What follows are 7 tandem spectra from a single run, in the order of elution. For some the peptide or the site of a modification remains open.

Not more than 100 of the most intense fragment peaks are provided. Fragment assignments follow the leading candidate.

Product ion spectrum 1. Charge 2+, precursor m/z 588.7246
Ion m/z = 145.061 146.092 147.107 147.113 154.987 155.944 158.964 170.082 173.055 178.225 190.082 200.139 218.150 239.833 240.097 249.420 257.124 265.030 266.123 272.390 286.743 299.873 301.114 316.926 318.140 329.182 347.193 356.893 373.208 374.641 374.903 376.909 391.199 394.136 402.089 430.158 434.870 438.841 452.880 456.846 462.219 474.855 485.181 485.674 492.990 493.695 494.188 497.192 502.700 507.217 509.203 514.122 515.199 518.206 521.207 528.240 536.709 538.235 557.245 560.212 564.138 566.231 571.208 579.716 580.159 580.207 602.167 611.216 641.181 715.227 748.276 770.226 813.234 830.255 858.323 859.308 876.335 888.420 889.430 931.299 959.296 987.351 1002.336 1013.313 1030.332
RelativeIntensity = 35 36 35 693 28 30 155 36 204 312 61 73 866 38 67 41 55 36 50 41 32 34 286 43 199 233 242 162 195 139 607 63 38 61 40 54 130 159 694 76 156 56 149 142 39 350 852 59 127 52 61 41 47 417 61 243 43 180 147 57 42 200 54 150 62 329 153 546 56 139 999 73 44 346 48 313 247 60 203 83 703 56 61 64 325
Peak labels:
y1+: 147.113
y2+: 218.150
y3+: 347.193
y4+: 462.219
y5+: 611.216
y6+: 748.276
y6++: 374.641
y7+: 876.335
y8++: 502.700
y9++: 560.212
b2+: 173.055
b3+: 301.114
b5+: 566.231
b6+: 715.227
b7+: 830.255
b8+: 959.296
b9+: 1030.332
y2-H2O+: 200.139
y3-H2O+: 329.182
y7-H2O+: 858.323
y7-NH3+: 859.308
y7-NH3++: 430.158
y8-H2O++: 493.695
y8-NH3++: 494.188
b7-NH3+: 813.234
b9-NH3+: 1013.313
a2+: 145.061
a5+: 538.235
a8+: 931.299
a9+: 1002.336
p-H2O++: 579.716
p-NH3++: 580.207
internal QQ: 257.124
internal C(+45.99)D: 265.030
internal QH: 266.123
internal HC(+45.99)D: 402.089
Best match: GDQQHC(+45.99)DEAK [99%]
Chemical formula: C44H69N15O19S2; Explained intensity: 62%; Cleavages seen: 9 of 9; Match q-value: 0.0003; Protein match: Ribosomal protein (Rpl10a, Q5XJF6)

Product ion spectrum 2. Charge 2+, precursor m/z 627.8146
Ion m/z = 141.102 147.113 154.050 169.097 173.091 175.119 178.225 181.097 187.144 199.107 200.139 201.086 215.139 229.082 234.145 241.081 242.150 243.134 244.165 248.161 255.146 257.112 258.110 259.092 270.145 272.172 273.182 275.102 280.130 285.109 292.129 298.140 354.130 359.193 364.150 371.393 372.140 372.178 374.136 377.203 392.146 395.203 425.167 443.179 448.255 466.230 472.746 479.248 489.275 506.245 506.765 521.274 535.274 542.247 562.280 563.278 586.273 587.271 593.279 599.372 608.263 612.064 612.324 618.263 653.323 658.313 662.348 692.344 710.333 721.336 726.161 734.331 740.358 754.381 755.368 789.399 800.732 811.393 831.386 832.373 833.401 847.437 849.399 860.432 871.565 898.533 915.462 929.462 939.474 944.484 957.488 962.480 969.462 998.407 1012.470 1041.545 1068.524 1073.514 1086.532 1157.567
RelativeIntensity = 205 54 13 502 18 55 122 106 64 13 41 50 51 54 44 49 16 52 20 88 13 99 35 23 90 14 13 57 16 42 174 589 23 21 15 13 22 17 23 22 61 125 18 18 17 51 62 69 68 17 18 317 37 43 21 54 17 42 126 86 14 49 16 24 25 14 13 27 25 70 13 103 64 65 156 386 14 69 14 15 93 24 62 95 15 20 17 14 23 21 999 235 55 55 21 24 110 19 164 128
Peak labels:
y1+: 147.113
y2+: 248.161
y3+: 377.203
y4+: 506.245
y5+: 593.279
y6+: 692.344
y7+: 789.399
y7++: 395.203
y8+: 860.432
y9+: 957.488
y9++: 479.248
y10+: 1086.532
y11+: 1157.567
b2+: 169.097
b3+: 298.140
b5+: 466.230
b6+: 563.278
b7+: 662.348
y3-H2O+: 359.193
y9-H2O+: 939.474
y10-H2O+: 1068.524
b3-H2O+: 280.130
a2+: 141.102
a3+: 270.145
internal AE-CO: 173.091
internal AE: 201.086
internal EE-H2O: 241.081
internal EE: 259.092
internal PVSEE: 542.247
Best match: PAEPAPVSEETK [99%]
Chemical formula: C54H87N13O21; Explained intensity: 55%; Cleavages seen: 11 of 11; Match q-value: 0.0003; Protein match: Msx2-interacting protein (Spen, Q62504)

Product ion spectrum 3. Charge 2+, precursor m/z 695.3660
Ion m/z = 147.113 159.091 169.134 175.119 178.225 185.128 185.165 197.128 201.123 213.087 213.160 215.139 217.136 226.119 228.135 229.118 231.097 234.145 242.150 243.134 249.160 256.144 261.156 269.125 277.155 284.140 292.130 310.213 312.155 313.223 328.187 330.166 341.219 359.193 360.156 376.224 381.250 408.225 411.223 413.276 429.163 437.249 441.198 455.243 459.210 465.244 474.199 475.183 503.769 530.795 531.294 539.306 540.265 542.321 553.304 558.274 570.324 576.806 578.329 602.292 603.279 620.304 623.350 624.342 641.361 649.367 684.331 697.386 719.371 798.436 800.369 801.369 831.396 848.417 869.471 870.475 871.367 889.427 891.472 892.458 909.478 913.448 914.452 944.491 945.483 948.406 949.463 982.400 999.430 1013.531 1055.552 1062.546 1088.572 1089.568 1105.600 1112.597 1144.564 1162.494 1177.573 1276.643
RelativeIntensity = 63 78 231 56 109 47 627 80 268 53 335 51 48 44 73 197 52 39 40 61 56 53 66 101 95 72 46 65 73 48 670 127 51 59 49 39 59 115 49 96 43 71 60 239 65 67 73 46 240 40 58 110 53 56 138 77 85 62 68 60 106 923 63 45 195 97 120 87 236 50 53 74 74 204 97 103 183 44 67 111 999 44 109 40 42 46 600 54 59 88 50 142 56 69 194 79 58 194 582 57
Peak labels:
y1+: 147.113
y2+: 261.156
y3+: 408.225
y5+: 620.304
y6+: 719.371
y7+: 848.417
y8+: 949.463
y9+: 1062.546
y10+: 1177.573
y11+: 1276.643
b2+: 213.160
b3+: 328.187
b5+: 542.321
y5-H2O+: 602.292
y5-NH3+: 603.279
y7-NH3+: 831.396
a2+: 185.165
internal VPD: 312.155
internal DIT: 330.166
internal PDF: 360.156
internal EVPD: 441.198
internal DITE: 459.210
internal PDFN: 474.199
Best match: LVDITEVPDFNK [99%]
Chemical formula: C63H100N14O21; Explained intensity: 42%; Cleavages seen: 10 of 11; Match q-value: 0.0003; Protein match: Thioredoxin-like protein 4A (Txnl4a, P83877)

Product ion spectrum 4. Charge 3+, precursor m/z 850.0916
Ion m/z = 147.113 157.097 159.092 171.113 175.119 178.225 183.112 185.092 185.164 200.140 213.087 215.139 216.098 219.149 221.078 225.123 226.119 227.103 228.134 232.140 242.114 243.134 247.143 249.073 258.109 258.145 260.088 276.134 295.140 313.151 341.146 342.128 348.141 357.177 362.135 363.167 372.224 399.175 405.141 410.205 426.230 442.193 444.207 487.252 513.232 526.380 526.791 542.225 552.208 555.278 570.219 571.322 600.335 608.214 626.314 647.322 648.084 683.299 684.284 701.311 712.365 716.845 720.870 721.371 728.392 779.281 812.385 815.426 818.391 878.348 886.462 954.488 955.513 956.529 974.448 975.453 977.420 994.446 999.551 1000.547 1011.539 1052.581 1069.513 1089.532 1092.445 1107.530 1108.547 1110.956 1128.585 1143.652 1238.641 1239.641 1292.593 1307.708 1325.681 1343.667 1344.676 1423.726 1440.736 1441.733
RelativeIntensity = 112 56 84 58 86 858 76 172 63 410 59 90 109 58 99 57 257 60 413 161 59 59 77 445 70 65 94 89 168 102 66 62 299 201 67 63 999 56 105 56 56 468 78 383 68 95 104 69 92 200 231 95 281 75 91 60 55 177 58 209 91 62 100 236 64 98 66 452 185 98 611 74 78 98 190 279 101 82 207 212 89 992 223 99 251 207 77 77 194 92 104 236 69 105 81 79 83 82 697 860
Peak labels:
y1+: 147.113
y3+: 372.224
y4+: 487.252
y5+: 600.335
y6+: 728.392
y7+: 815.426
y8+: 886.462
y9+: 999.551
y10+: 1128.585
y12+: 1343.667
y13+: 1440.736
y13++: 720.870
b2+: 228.134
b3+: 357.177
b4+: 444.207
b9+: 994.446
b10+: 1107.530
y2-NH3+: 258.145
y11-H2O+: 1238.641
b5-H2O+: 513.232
b7-H2O+: 701.311
b9-NH3+: 977.420
a2+: 200.140
internal PSQ-H2O: 295.140
internal PSQ: 313.151
internal DPQ: 341.146
internal SFQ: 363.167
internal PSQE: 442.193
internal PSQEL: 555.278
internal PSQELA: 626.314
y13++ 13C: 721.371
y9+ 13C: 1000.547
y11-H2O+ 13C: 1239.641
y12+ 13C: 1344.676
y13+ 13C: 1441.733
Best match: NLESSTSFQIPSQELASQIDPQK via the M+1 peak [99%]
Chemical formula: C109H175N29O41; Explained intensity: 51%; Cleavages seen: 15 of 22; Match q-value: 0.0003; Protein match: Zinc finger protein 281 (Znf281, Q99LI5)

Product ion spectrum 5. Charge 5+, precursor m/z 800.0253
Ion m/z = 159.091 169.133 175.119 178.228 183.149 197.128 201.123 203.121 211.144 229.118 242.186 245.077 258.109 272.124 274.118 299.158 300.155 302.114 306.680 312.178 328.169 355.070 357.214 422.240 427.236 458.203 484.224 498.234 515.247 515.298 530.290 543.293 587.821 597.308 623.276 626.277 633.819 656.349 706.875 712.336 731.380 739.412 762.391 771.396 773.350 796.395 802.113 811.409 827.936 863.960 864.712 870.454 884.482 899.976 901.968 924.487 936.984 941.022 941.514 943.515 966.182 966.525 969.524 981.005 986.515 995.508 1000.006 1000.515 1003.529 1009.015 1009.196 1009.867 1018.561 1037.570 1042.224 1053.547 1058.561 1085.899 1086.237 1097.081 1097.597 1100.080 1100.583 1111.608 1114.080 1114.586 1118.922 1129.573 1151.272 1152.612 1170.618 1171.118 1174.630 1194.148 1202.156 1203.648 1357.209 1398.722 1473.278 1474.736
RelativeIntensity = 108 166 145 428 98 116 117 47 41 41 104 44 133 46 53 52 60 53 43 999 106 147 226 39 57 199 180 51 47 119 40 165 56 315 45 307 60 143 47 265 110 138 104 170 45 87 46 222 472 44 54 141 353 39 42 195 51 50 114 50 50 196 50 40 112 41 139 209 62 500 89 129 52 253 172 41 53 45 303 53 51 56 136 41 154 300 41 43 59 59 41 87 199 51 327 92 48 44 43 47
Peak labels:
y1+: 175.119
y2+: 312.178
y4+: 484.224
y5+: 597.308
y5++: 299.158
y6+: 712.336
y7+: 811.409
y8+: 924.487
y9+: 1037.570
y10+: 1174.630
y10++: 587.821
y11++: 656.349
y12++: 706.875
y13++: 771.396
y14++: 827.936
y15++: 884.482
y16++: 941.022
y20++: 1097.081
y22++: 1202.156
y27+++: 966.182
y28+++: 1009.196
y29+++: 1042.224
y30+++: 1085.899
y31+++: 1118.922
y32+++: 1151.272
b2+: 242.186
b3+: 357.214
b4+: 543.293
b6+: 739.412
b7+: 870.454
b8+: 969.524
b14++: 796.395
b17++: 936.984
b19++: 1009.015
b21++: 1114.080
b22++: 1170.618
b27+++: 986.515
y13-H2O++: 762.391
b19-H2O++: 1000.006
a4+: 515.298
internal PV-CO: 169.133
internal PI-CO: 183.149
internal PV: 197.128
internal VE-CO: 201.123
internal PI: 211.144
internal VE: 229.118
internal DW-CO: 274.118
internal VEA: 300.155
internal DW: 302.114
internal PVM: 328.169
internal PVMV: 427.236
internal DWPV: 498.234
immonium W: 159.091
y27+++ 13C: 966.525
b19-H2O++ 13C: 1000.515
y30+++ 13C: 1086.237
b21++ 13C: 1114.586
b22++ 13C: 1171.118
Best match: IKDWPVMVEAIDGHPIASGPIILETHHLIVDLGDHR via the M+2 peak [99%]
Chemical formula: C181H285N49O51S; Explained intensity: 74%; Cleavages seen: 27 of 35; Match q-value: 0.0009; Protein match: Retrotransposon-derived protein PEG10 (Peg10, Q7TN75)

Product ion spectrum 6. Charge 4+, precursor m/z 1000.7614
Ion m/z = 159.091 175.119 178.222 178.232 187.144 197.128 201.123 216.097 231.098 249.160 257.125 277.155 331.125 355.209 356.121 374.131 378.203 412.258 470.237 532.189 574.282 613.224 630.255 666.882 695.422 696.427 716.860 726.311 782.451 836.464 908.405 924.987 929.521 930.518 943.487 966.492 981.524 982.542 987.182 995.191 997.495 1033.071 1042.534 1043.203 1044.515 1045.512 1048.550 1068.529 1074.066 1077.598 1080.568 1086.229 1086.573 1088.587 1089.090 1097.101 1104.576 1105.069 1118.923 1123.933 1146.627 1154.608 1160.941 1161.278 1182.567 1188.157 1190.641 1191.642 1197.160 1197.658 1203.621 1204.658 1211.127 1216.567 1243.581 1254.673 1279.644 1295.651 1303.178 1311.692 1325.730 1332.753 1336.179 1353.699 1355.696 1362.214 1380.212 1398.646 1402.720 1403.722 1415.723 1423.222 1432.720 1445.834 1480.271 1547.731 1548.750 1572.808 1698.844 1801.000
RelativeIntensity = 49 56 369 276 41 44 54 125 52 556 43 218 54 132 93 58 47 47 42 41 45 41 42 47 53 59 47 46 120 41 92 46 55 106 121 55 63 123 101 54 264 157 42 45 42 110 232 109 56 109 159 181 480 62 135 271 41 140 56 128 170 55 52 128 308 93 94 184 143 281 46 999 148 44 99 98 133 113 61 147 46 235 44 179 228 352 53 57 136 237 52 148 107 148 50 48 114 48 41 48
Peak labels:
y3+: 355.209
y4+: 470.237
y8+: 997.495
y9+: 1068.529
y10+: 1182.567
y11+: 1295.651
y12+: 1432.720
y12++: 716.860
y13+: 1547.731
y17++: 966.492
y19++: 1104.576
y21++: 1211.127
y22++: 1279.644
y23++: 1336.179
y25++: 1423.222
y28+++: 1048.550
y29+++: 1086.229
y30+++: 1123.933
b4+: 374.131
b6+: 630.255
y2-NH3+: 201.123
b4-H2O+: 356.121
b6-NH3+: 613.224
b7-NH3+: 726.311
internal QILG: 412.258
immonium W: 159.091
y29+++ 13C: 1086.573
y19++ 13C: 1105.069
Best match: GDNSQQILGQLSSLHNVYLIASIDHLNAPLMWDHAK via the M+1 peak [98%]
Chemical formula: C177H276N50O54S; Explained intensity: 27%; Cleavages seen: 18 of 35; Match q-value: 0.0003; Protein match: Origin recognition complex subunit 2 (Orc2, Q60862)

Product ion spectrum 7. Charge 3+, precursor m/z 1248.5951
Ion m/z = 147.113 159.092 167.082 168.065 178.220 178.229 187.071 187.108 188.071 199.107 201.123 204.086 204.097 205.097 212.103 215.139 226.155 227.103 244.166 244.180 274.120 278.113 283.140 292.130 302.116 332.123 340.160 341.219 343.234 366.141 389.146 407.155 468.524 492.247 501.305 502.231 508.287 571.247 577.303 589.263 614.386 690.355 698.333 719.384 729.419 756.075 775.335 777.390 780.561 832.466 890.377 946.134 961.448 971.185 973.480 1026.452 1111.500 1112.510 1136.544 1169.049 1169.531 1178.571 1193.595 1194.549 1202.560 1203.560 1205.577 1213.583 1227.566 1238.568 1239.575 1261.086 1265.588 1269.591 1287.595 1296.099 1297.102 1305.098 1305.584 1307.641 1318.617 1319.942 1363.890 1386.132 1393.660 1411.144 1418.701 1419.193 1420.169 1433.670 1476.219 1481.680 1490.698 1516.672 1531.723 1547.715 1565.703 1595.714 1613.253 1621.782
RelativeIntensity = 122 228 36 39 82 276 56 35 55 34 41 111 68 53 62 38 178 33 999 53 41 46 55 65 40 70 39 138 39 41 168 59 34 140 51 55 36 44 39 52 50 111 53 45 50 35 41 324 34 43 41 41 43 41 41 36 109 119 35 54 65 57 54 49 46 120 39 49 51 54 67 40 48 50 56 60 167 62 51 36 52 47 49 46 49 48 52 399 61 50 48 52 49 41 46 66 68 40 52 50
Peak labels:
y1+: 147.113
y2+: 244.166
y3+: 343.234
y5+: 501.305
y6+: 614.386
y7+: 729.419
y22++: 1213.583
y26++: 1419.193
y27++: 1476.219
y33+++: 1205.577
b2+: 187.071
b4+: 407.155
b12+: 1318.617
b28++: 1565.703
y2-H2O+: 226.155
b3-H2O+: 332.123
b4-H2O+: 389.146
b5-H2O+: 502.231
b6-H2O+: 589.263
b7-H2O+: 775.335
b8-NH3+: 890.377
b29-H2O++: 1613.253
internal GYG: 278.113
immonium W: 159.092
Best match: EGYGLSWNPNLSGHLLSASDDHTIC(+47.98)LWDISAVPK [30%]

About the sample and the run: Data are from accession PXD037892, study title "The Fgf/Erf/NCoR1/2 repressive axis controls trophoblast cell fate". Material from Mus musculus was analysed. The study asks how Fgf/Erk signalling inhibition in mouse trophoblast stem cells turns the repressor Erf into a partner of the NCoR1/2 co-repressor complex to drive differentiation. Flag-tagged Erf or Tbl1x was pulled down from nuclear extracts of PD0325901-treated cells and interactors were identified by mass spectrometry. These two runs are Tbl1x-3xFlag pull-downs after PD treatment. Recorded for this sample: strain: TSGFP trophoblast stem cell line; material: trophoblast stem cells; genotype: Tbl1x-3xFlag overexpression; treatment: PD0325901; dose: 3 µM; extract: anti-FLAG co-immunoprecipitation of nuclear extract, on-bead digest; method: Orbitrap Fusion Lumos. Cleavage enzyme: trypsin. Method used for fragmentation: HCD.